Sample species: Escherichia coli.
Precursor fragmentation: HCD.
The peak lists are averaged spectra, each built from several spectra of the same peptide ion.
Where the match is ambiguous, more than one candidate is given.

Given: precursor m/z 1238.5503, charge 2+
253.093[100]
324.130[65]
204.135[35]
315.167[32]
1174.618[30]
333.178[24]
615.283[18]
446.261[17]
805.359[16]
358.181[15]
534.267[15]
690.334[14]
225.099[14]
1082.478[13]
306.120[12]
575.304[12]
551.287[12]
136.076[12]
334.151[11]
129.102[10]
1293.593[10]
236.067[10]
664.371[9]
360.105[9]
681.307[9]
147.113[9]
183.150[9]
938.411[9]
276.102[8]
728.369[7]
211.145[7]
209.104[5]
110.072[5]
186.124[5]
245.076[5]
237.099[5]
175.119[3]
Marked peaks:
147.113: y1
204.135: y2
333.178: y3
446.261: y4
575.304: y5
690.334: y6
805.359: y7
1082.478: y10
253.093: b2
324.130: b3
534.267: b5
681.307: b6
938.411: b8
1293.593: b11
129.102: y1-H2O
186.124: y2-H2O
315.167: y3-H2O
306.120: b3-H2O
225.099: a2
183.150: internal PL-CO
209.104: internal HA
211.145: internal PL
245.076: internal DE
276.102: internal M[+15.9949]Q
358.181: internal PLM[+15.9949]
360.105: internal N[+0.9840]DE
615.283: internal PLM[+15.9949]QE
728.369: internal PLM[+15.9949]QEI
110.072: immonium H
136.076: immonium Y
Proposed sequence: DHAPLM[+15.9949]QEINQTGGYN[+0.9840]DEIEGK 99%
Mods: oxidation on M6 and deamidation on N16
Molecular formula: C103H158N28O41S
Calculated mass: 2475.0860 Da
Intensity explained: 87%
Species: Escherichia coli